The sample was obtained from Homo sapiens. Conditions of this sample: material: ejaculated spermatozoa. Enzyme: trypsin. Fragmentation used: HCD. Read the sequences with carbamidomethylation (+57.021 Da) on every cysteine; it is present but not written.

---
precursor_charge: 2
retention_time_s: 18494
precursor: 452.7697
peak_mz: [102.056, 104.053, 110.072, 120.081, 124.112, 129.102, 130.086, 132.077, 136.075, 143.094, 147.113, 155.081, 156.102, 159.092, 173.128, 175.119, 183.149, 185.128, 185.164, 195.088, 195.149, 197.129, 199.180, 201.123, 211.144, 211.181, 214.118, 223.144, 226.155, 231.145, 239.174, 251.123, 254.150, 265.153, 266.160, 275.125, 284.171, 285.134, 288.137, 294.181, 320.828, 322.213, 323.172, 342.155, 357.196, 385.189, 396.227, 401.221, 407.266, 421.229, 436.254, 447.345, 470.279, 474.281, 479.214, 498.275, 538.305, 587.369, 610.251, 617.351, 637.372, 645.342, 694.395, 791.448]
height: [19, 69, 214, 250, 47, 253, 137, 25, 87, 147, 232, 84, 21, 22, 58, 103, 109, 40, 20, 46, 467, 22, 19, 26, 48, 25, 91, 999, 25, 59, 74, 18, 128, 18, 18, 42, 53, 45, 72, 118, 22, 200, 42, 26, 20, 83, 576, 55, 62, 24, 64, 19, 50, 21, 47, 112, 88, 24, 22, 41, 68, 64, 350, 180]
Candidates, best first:
  LPGVMLFK (prob. 0.99)
Chemical formula: C44H73N9O9S; Intensity explained: 47%; Bonds covered: 7 of 7; From protein: 1-phosphatidylinositol 4,5-bisphosphate phosphodiesterase zeta-1 (PLCZ1, Q86YW0); Protein's organism: Homo sapiens
Fragment matches:
ion	m/z
y1 +K	147.113
y2 +F	294.181
y3 +L	407.266
y4 +M	538.305
y5 +V	637.372
y6 +G	694.395
y7 +P	791.448
y7^2+	396.227
b2 +LP	211.144
b5 +GVM	498.275
y1-18	129.102
y1-17	130.086
a2	183.149
a5	470.279
internal-PGV	254.150
internal-GVM	288.137
internal-PGVM	385.189
internal-GVML	401.221
internal-PGVMLF	645.342
imm(M)	104.053
imm(F)	120.081